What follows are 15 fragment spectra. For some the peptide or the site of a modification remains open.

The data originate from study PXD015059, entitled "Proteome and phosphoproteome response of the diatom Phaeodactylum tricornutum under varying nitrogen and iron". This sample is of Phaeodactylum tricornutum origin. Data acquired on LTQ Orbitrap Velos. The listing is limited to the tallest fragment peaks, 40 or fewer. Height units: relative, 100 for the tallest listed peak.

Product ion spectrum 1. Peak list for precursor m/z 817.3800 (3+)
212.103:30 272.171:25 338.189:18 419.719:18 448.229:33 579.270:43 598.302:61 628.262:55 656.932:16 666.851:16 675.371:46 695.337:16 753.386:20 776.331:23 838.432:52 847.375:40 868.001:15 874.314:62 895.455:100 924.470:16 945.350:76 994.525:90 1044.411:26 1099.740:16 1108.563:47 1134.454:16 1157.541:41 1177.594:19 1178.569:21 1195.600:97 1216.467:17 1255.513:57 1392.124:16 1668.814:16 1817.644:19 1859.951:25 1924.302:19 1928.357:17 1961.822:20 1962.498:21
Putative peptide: [iTRAQ8plex]-AANNYGVNSPNVASNM[Oxidation]SS[Phospho]PR - fair, 70%; or [iTRAQ8plex]-AANNYGVNSPNVASNM[Oxidation]S[Phospho]SPR - speculative, 25%
Fragment matches, taking the likeliest candidate: 212.103 is int. PN, 272.171 is y(2), 579.270 is y(11)-H3PO4++, 628.262 is y(11)++, 675.371 is b(4), 776.331 is y(7)-H3PO4, 838.432 is b(5), 847.375 is y(8)-H3PO4, 874.314 is y(7), 895.455 is b(6), 945.350 is y(8), 994.525 is b(7), 1044.411 is y(9), 1108.563 is b(8), 1157.541 is y(11)-H3PO4, 1177.594 is b(9)-H2O, 1178.569 is b(9)-NH3, 1195.600 is b(9), 1255.513 is y(11)

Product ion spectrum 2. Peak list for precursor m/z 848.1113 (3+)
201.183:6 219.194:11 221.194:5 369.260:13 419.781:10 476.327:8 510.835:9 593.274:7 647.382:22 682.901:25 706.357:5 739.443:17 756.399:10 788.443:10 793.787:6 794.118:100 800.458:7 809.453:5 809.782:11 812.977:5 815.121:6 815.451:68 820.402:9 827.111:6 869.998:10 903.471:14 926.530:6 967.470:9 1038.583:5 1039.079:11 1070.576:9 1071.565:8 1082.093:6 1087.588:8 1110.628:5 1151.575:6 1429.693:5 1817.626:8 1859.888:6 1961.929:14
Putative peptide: [iTRAQ8plex]-K[iTRAQ8plex]TLS[Phospho]TGDALFNLAAEM[Oxidation]R - good, 90%; or [iTRAQ8plex]-K[iTRAQ8plex]TLST[Phospho]GDALFNLAAEM[Oxidation]R - speculative, 5%
Formula: C93[13C]14H181N28[15N]2O36PS | Intensity explained: 53% | Backbone bonds with an ion: 8 of 16 | Residues whose order the peaks leave open: S4-D7, A8-L9, A13-R17
Fragment matches, taking the likeliest candidate: 369.260 is b(1)++, 419.781 is b(2)++, 476.327 is b(3)++, 510.835 is b(4)-H3PO4++, 593.274 is y(5), 647.382 is b(7)-H3PO4++, 682.901 is b(8)-H3PO4++, 706.357 is y(6), 739.443 is b(9)-H3PO4++, 756.399 is y(7)-CH4SO, 788.443 is b(9)++, 812.977 is b(10)-H3PO4++, 815.451 is precursor-H3PO4+++, 820.402 is y(7), 869.998 is b(11)-H3PO4++, 903.471 is y(8)-CH4SO, 926.530 is b(12)-H3PO4++, 967.470 is y(8), 1087.588 is y(10)-CH4SO, 1151.575 is y(10)

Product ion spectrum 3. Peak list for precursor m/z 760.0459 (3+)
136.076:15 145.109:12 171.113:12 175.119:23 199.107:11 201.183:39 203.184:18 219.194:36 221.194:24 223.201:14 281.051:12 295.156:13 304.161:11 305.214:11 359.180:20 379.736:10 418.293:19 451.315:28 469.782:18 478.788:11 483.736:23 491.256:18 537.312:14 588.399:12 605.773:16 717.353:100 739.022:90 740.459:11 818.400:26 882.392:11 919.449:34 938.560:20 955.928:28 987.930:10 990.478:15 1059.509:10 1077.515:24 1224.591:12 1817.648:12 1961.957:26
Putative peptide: [iTRAQ8plex]-IGIST[Phospho]PTFSATTPESTQR - tentative, 50%; or [iTRAQ8plex]-IGIS[Phospho]TPTFSATTPESTQR - tentative, 45%
Fragment matches, taking the likeliest candidate: 175.119 is y(1), 305.214 is tag ion, 359.180 is y(6)++, 418.293 is b(1), 491.256 is y(4), 588.399 is b(3), 717.353 is y(6), 818.400 is y(7), 919.449 is y(8), 990.478 is y(9), 1059.509 is y(10)-H2O, 1077.515 is y(10), 1224.591 is y(11)

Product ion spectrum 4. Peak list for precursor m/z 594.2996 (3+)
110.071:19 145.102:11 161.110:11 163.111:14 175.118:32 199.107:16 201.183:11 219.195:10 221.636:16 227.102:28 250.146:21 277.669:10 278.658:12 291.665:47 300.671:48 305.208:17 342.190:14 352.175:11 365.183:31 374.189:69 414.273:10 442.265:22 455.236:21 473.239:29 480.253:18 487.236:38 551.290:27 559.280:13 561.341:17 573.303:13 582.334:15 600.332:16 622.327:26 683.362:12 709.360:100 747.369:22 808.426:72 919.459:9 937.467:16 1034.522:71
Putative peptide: [iTRAQ8plex]-HGTM[Oxidation]PEVSAAASFR - firm, 99%
Formula: C69[13C]7H121N22[15N]O24S | Intensity explained: 79% | Backbone bonds with an ion: 11 of 13 | Residues whose order the peaks leave open: A11-F13
Fragment matches: 110.071 is imm H, 175.118 is y(1), 199.107 is int. PE-CO, 221.636 is b(1)++, 227.102 is int. PE, 250.146 is b(2)++, 291.665 is b(3)-H2O++, 300.671 is b(3)++, 305.208 is tag ion, 365.183 is b(4)-H2O++, 374.189 is b(4)++, 414.273 is a(1), 442.265 is b(1), 480.253 is y(4), 487.236 is b(6)++, 551.290 is y(5), 582.334 is b(3)-H2O, 600.332 is b(3), 622.327 is y(6), 709.360 is y(7), 747.369 is b(4), 808.426 is y(8), 919.459 is y(9)-H2O, 937.467 is y(9), 1034.522 is y(10)

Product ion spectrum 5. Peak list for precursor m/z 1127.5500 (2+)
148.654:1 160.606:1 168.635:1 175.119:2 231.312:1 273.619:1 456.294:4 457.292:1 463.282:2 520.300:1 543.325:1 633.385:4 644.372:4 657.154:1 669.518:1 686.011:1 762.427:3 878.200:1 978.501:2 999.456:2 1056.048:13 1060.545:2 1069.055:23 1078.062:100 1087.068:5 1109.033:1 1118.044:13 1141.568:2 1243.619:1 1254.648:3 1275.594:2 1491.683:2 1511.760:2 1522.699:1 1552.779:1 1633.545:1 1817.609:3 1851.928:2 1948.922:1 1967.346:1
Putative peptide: no reliable match

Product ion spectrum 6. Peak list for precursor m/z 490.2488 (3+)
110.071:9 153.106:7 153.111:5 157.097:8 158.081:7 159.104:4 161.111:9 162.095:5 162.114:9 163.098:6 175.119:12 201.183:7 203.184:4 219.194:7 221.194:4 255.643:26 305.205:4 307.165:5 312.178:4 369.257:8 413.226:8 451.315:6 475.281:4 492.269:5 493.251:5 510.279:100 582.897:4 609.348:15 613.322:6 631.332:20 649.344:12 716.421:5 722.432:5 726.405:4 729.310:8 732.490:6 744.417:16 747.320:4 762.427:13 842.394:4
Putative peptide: [iTRAQ8plex]-TS[Phospho]SSLVPTHR - tentative, 60%; or [iTRAQ8plex]-T[Phospho]SSSLVPTHR - speculative, 20%; or [iTRAQ8plex]-TSSS[Phospho]LVPTHR - speculative, 10%; or [iTRAQ8plex]-TSS[Phospho]SLVPTHR - speculative, 5%
Fragment matches, taking the likeliest candidate: 110.071 is imm H, 175.119 is y(1), 255.643 is y(4)++, 312.178 is y(2), 413.226 is y(3), 475.281 is b(2)-H3PO4, 492.269 is y(4)-H2O, 493.251 is y(4)-NH3, 510.279 is y(4), 609.348 is y(5), 649.344 is b(4)-H3PO4, 722.432 is y(6), 729.310 is b(4)-H2O, 747.320 is b(4), 762.427 is b(5)-H3PO4, 842.394 is b(5)-H2O

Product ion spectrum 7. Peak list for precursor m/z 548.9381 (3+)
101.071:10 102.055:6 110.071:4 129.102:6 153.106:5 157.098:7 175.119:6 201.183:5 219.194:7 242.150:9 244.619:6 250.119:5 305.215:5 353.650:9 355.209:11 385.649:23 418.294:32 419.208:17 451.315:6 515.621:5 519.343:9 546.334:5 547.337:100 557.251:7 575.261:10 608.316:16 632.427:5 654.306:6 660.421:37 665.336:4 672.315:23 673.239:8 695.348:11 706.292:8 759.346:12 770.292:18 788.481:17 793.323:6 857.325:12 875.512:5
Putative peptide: [iTRAQ8plex]-LELQSPSS[Phospho]PM[Oxidation]R - good, 85%; or [iTRAQ8plex]-LELQSPS[Phospho]SPM[Oxidation]R - speculative, 5%; or [iTRAQ8plex]-LELQSPSS[Phospho]P[Oxidation]MR - speculative, 5%
Formula: C59[13C]7H114N18[15N]O25PS | Intensity explained: 80% | Backbone bonds with an ion: 8 of 10 | Residues whose order the peaks leave open: S7-S8, P9-M10
Fragment matches, taking the likeliest candidate: 101.071 is imm Q, 102.055 is imm E, 175.119 is y(1), 242.150 is int. LQ, 244.619 is y(4)-H3PO4++, 305.215 is tag ion, 353.650 is y(6)-CH4SO++, 355.209 is y(3)-CH4SO, 385.649 is y(6)++, 418.294 is b(1), 419.208 is y(3), 519.343 is a(2), 547.337 is b(2), 575.261 is y(5)-H3PO4, 632.427 is a(3), 660.421 is b(3), 672.315 is y(6)-H3PO4, 673.239 is y(5), 706.292 is y(6)-CH4SO, 759.346 is y(7)-H3PO4, 770.292 is y(6), 788.481 is b(4), 793.323 is y(7)-CH4SO, 857.325 is y(7), 875.512 is b(5)

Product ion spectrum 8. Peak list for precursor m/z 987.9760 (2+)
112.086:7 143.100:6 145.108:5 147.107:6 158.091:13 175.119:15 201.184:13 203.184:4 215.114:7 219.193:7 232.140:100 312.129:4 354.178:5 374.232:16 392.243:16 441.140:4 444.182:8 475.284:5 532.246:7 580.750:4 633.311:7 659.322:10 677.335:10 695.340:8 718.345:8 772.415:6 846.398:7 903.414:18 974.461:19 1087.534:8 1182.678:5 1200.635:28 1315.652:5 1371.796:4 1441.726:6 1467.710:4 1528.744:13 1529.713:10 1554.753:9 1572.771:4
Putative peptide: [iTRAQ8plex]-STS[Phospho]DLLAGGASVANDGR - tentative, 45%; or [iTRAQ8plex]-S[Phospho]TSDLLAGGASVANDGR - speculative, 30%; or [iTRAQ8plex]-ST[Phospho]SDLLAGGASVANDGR - speculative, 25%
Fragment matches, taking the likeliest candidate: 112.086 is imm R-NH3, 158.091 is y(1)-NH3, 175.119 is y(1), 215.114 is y(2)-NH3, 232.140 is y(2), 392.243 is b(1), 444.182 is y(4)-NH3, 475.284 is b(2)-H2O, 532.246 is y(5), 677.335 is b(4)-H3PO4, 718.345 is y(7), 846.398 is y(9), 903.414 is y(10), 974.461 is y(11), 1087.534 is y(12), 1200.635 is y(13), 1315.652 is y(14)

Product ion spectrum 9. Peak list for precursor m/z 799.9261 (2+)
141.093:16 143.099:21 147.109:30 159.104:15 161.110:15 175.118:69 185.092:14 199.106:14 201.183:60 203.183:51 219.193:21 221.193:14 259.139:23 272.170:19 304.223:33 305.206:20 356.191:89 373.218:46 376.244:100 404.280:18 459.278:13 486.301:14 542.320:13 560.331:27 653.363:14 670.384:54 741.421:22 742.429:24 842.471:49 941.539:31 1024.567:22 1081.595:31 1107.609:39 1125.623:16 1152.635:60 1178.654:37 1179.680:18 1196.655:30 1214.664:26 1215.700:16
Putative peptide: [iTRAQ8plex]-ATT[Phospho]VTAPSLPTR - fair, 75%; or [iTRAQ8plex]-AT[Phospho]TVTAPSLPTR - speculative, 25%
Fragment matches, taking the likeliest candidate: 175.118 is y(1), 185.092 is int. PS, 199.106 is int. PT, 259.139 is y(2)-NH3, 356.191 is y(3)-NH3, 373.218 is y(3), 376.244 is b(1), 486.301 is y(4), 560.331 is b(3)-H3PO4, 653.363 is y(6)-NH3, 670.384 is y(6), 741.421 is y(7), 842.471 is y(8), 941.539 is y(9), 1024.567 is y(10)-H3PO4, 1125.623 is y(11)-H3PO4

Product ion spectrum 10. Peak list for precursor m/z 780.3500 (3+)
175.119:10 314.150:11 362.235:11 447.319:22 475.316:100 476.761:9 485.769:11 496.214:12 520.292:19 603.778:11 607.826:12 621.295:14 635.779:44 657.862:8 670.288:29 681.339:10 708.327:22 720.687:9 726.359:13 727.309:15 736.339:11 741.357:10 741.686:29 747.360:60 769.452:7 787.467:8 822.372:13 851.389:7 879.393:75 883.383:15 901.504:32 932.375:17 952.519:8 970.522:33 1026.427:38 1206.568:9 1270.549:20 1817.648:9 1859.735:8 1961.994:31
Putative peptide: [iTRAQ8plex]-GIPGGTNS[Phospho]PFM[Oxidation]GNSSSNSAR as its M+1 isotope - firm, 99%
Formula: C85[13C]7H149N29[15N]O37PS | Intensity explained: 70% | Backbone bonds with an ion: 11 of 19 | Residues whose order the peaks leave open: P3-T6, P9-F10, S15-A19
Fragment matches: 175.119 is y(1), 362.235 is b(1), 475.316 is b(2), 603.778 is y(12)-CH4SO++, 621.295 is y(6), 635.779 is y(12)++, 670.288 is y(13)-H3PO4++, 708.327 is y(7), 727.309 is y(14)-H3PO4++, 747.360 is precursor-H3PO4+++, 769.452 is b(6)-H2O, 787.467 is b(6), 822.372 is y(8), 879.393 is y(9), 883.383 is y(18)-H3PO4++, 901.504 is b(7), 932.375 is y(18)++, 970.522 is b(8)-H3PO4, 1026.427 is y(10), 1206.568 is y(12)-CH4SO, 1270.549 is y(12)

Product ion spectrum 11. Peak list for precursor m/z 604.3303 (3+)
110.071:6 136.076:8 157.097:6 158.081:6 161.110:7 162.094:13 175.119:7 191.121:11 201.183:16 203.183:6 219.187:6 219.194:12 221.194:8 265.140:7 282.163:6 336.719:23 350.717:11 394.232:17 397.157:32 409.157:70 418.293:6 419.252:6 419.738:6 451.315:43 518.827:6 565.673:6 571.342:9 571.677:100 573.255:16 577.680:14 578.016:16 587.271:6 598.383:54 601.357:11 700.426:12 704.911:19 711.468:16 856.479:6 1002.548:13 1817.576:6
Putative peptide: [iTRAQ8plex]-NIS[Phospho]VSSQLFK[iTRAQ8plex] - good, 95%
Formula: C64[13C]14H132N19[15N]2O25P | Intensity explained: 39% | Backbone bonds with an ion: 4 of 9 | Residues whose order the peaks leave open: I2-Q7
Fragment matches: 419.252 is b(1), 451.315 is y(1), 571.677 is precursor-H3PO4+++, 598.383 is y(2), 601.357 is b(3)-H3PO4, 700.426 is b(4)-H3PO4, 711.468 is y(3), 1002.548 is b(7)-H3PO4

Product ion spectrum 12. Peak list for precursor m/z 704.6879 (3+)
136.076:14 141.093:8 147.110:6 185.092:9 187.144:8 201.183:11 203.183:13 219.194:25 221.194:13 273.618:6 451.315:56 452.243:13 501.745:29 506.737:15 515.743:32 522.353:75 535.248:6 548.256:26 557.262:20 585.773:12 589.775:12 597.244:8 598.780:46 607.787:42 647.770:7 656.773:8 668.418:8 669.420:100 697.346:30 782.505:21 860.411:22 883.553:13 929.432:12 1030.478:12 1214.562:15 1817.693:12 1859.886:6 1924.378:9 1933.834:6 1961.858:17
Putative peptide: [iTRAQ8plex]-M[Oxidation]SSAYS[Phospho]TTTLFAK[iTRAQ8plex] - fair, 80%; or [iTRAQ8plex]-M[Oxidation]SSAYST[Phospho]TTLFAK[iTRAQ8plex] - speculative, 15%
Fragment matches, taking the likeliest candidate: 136.076 is imm Y, 451.315 is y(1), 452.243 is b(1), 522.353 is y(2), 669.420 is y(3), 697.346 is b(4), 782.505 is y(4), 860.411 is b(5), 883.553 is y(5), 929.432 is b(6)-H3PO4, 1030.478 is b(7)-H3PO4

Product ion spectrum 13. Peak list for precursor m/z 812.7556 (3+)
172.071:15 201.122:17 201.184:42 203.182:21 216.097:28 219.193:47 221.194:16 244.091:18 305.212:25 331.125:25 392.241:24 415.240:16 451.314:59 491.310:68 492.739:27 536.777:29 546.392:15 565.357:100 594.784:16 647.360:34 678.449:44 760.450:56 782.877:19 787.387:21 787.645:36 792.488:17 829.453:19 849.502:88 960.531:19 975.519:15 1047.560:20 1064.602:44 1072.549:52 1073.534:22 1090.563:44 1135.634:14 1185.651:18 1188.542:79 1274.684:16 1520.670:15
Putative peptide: [iTRAQ8plex]-SVSS[Phospho]LSGADLASQGNLNK[iTRAQ8plex] - tentative, 60%; or [iTRAQ8plex]-SVS[Phospho]SLSGADLASQGNLNK[iTRAQ8plex] - speculative, 25%; or [iTRAQ8plex]-SVSSLS[Phospho]GADLASQGNLNK[iTRAQ8plex] - speculative, 10%
Fragment matches, taking the likeliest candidate: 172.071 is int. GN, 201.122 is int. LS, 216.097 is int. SQ, 244.091 is int. GAD, 305.212 is tag ion, 331.125 is int. SGAD, 392.241 is b(1), 451.314 is y(1), 491.310 is b(2), 565.357 is y(2), 647.360 is b(4)-H3PO4, 678.449 is y(3), 760.450 is b(5)-H3PO4, 792.488 is y(4), 849.502 is y(5), 960.531 is y(6)-NH3, 975.519 is b(8)-H3PO4, 1047.560 is y(7)-NH3, 1064.602 is y(7), 1073.534 is b(8), 1090.563 is b(9)-H3PO4, 1135.634 is y(8), 1188.542 is b(9), 1274.684 is b(11)-H3PO4

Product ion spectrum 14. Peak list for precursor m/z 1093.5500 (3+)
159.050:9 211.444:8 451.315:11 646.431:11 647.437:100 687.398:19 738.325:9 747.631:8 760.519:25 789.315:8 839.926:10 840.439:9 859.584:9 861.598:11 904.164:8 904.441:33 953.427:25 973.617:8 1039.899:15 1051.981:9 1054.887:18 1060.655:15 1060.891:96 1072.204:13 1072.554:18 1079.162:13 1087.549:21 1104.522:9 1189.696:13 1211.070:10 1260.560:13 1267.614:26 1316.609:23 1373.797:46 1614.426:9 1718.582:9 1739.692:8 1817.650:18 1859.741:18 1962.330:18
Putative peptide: unidentified

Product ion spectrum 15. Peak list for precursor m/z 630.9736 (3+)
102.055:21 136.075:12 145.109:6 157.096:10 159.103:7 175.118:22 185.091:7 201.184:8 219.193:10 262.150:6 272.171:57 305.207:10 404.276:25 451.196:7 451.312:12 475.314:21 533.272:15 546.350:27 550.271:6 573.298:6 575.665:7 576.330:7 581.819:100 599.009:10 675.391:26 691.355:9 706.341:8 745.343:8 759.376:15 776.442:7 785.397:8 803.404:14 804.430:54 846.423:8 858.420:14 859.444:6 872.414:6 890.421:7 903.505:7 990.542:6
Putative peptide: [iTRAQ8plex]-VAAEEVSPSYTT[Phospho]PR - fair, 75%; or [iTRAQ8plex]-VAAEEVSPS[Phospho]YTTPR - speculative, 15%; or [iTRAQ8plex]-VAAEEVSPSYT[Phospho]TPR - speculative, 10%
Fragment matches, taking the likeliest candidate: 102.055 is imm E, 136.075 is imm Y, 157.096 is int. SP-CO, 175.118 is y(1), 185.091 is int. SP, 272.171 is y(2), 305.207 is tag ion, 404.276 is b(1), 451.196 is y(7)++, 475.314 is b(2), 546.350 is b(3), 675.391 is b(4), 706.341 is y(6)-H3PO4, 776.442 is a(5), 803.404 is y(7)-H3PO4, 804.430 is b(5), 890.421 is y(8)-H3PO4, 903.505 is b(6), 990.542 is b(7)